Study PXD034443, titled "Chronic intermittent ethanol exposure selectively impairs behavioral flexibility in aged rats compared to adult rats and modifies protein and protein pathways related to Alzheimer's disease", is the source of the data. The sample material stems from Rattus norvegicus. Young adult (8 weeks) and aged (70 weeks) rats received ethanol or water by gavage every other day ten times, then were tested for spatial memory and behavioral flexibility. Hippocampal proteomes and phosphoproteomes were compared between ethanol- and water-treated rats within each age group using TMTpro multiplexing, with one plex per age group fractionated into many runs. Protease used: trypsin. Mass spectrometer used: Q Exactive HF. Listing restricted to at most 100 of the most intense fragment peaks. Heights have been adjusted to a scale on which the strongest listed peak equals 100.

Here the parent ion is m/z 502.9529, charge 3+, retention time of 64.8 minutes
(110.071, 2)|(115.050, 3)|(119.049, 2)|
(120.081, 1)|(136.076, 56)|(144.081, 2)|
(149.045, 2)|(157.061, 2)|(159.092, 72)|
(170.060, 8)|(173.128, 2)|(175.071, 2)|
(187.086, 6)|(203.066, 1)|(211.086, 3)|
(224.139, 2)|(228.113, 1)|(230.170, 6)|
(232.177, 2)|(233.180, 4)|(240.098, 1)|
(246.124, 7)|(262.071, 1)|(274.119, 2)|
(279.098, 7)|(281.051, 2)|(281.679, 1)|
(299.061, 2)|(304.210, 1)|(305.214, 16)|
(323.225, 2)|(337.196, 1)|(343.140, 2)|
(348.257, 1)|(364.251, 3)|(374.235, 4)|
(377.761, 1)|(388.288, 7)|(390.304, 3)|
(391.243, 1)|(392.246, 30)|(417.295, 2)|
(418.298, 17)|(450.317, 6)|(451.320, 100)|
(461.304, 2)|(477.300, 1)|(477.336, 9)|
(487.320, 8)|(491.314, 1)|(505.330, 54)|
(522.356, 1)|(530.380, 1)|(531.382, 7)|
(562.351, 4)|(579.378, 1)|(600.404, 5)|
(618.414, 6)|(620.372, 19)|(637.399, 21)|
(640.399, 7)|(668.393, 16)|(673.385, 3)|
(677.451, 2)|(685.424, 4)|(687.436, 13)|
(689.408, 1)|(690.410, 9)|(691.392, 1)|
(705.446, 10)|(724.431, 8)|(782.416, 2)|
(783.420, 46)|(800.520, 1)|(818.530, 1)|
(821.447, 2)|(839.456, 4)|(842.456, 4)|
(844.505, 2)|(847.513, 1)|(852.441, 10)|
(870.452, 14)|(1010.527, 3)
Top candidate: (tmtpro)-SLYDSWK(tmtpro) (prob. 99%)
Mods: a TMTpro tag on the N-terminus and a TMTpro tag on K7; Chemical formula: C58[13C]14H109N11[15N]4O19; Mass error: -0.4 ppm; Matched intensity: 73%; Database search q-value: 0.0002; Protein match: Glutamate carboxypeptidase 2 (Folh1, P70627); Residues: 494-500; Organism: Rattus norvegicus; Neutral mass: 1505.837 Da; Residues the ladder does not order: none
Assignments: 136.076 is Y immonium | 159.092 is W immonium | 175.071 is internal DS-28 | 203.066 is internal DS | 246.124 is internal SW-28 | 274.119 is internal SW | 279.098 is internal YD | 305.214 is intact tag | 364.251 is a1 | 392.246 is b1 | 451.320 is y1 | 477.336 is a2 | 487.320 is b2-18 | 505.330 is b2 | 620.372 is y2-17 | 637.399 is y2 | 640.399 is a3 | 668.393 is b3 | 724.431 is y3 | 783.420 is b4 | 821.447 is y4-18 | 839.456 is y4 | 842.456 is a5 | 852.441 is b5-18 | 870.452 is b5